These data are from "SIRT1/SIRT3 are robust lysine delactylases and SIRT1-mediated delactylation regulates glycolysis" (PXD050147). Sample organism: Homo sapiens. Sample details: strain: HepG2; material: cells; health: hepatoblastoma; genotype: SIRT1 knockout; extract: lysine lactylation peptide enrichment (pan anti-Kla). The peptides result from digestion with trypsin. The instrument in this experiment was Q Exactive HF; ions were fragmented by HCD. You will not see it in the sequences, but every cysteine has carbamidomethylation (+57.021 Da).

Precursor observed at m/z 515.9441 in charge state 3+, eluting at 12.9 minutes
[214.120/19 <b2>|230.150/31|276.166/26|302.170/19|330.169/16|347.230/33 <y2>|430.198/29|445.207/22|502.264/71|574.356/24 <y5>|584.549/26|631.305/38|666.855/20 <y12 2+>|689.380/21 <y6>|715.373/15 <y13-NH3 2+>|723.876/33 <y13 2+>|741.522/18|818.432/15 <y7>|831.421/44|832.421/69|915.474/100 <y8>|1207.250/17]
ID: VNSTTKPEDGGLK(lac)K 0.90
Modified residues: lactylation on K13
Elemental formula: C65H112N18O25
Calculated mass: 1544.8046 Da
Error: +3.8 ppm
Precursor neutral mass: 1544.810 Da